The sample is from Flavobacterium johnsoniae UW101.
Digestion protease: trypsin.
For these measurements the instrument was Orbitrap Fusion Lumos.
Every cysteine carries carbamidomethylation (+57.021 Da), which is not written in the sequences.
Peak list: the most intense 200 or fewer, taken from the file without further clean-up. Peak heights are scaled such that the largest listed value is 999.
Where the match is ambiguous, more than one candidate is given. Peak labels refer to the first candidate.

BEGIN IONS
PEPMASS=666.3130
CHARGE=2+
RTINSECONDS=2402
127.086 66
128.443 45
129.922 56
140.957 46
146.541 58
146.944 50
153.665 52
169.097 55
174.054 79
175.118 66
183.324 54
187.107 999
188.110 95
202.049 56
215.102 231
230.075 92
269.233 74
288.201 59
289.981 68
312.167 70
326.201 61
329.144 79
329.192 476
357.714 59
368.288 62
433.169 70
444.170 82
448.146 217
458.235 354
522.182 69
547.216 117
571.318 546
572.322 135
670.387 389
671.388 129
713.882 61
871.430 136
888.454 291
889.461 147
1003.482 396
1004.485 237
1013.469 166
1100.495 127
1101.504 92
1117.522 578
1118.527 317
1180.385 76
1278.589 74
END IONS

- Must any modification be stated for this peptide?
  Yes, report dioxidation on W5.

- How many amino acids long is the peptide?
  A total of 11 residues.

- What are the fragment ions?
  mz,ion
175.118,y1 +R
329.192,y3 +GP
458.235,y4 +E
571.318,y5 +I
670.387,y6 +V
888.454,y7 +W(diox)
1003.482,y8 +D
1117.522,y9 +N
215.102,b2 +DV
329.144,b3 +N
444.170,b4 +D
312.167,y3-NH3
871.430,y7-NH3
1100.495,y9-NH3
187.107,a2
230.075,int. ND
433.169,int. DW(diox)V
448.146,int. NDW(diox)
547.216,int. VNDW(diox)
188.110,a2 isotope
572.322,y5 isotope
671.388,y6 isotope
889.461,y7 isotope
1004.485,y8 isotope
1101.504,y9-NH3 isotope
1118.527,y9 isotope

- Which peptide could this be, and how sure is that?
  DVNDW(diox)VIEGPR, 0.90